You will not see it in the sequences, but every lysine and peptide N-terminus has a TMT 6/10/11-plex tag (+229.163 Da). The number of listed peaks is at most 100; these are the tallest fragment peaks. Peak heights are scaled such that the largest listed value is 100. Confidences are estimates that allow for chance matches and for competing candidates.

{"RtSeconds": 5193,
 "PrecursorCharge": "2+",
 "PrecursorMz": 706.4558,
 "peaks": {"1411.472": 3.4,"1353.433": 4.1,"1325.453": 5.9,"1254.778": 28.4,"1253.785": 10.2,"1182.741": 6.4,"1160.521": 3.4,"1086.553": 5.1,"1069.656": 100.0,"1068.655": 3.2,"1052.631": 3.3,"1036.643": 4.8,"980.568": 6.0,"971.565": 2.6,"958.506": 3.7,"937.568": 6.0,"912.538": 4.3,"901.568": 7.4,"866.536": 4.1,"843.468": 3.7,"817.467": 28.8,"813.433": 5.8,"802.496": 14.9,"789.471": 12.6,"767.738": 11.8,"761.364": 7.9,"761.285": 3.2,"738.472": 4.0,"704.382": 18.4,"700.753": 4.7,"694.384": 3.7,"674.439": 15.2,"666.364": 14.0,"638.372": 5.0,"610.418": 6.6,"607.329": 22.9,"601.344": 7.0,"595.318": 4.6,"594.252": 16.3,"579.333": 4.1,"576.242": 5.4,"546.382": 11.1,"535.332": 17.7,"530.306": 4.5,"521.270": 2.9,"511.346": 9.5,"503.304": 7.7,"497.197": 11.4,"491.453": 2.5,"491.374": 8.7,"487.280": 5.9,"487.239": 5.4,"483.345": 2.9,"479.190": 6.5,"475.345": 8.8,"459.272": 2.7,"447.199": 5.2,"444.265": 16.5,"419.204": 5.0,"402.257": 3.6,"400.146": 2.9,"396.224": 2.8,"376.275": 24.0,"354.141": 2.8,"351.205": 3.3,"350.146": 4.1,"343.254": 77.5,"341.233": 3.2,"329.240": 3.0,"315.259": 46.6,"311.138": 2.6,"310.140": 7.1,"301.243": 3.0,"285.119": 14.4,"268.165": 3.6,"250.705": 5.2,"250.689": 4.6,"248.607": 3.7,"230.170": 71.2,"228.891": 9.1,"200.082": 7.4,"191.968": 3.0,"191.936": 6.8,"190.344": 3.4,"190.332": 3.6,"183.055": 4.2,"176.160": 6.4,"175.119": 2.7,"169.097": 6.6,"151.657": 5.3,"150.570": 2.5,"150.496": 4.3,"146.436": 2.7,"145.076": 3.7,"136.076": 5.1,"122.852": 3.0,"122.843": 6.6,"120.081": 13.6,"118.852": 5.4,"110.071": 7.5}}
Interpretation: IPAVQQAVK
Confidence: 0.99
Close rivals: n/a
Molecular formula: C59[13C]8H116N14[15N]2O16 | Precursor mass error: +0.4 ppm | Matched intensity: 46% | Bonds covered: 7 of 8 | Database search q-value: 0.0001 | Measured neutral mass: 1410.897 Da
Assignments:
230.170 → whole tag
268.165 → internal PAV
315.259 → a1
343.254 → b1
376.275 → y1
396.224 → internal PAVQ
475.345 → y2
483.345 → a3
511.346 → b3
535.332 → y8^2+
546.382 → y3
595.318 → internal PAVQQA
610.418 → b4
674.439 → y4
738.472 → b5
802.496 → y5
866.536 → b6
901.568 → y6
937.568 → b7
1036.643 → b8
1052.631 → y8-NH3
1069.656 → y8

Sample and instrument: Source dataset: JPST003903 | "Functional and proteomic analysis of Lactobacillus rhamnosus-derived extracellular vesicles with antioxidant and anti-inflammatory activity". Organism(s): Lacticaseibacillus rhamnosus. Enzyme: trypsin. Note that fragmentation was by HCD.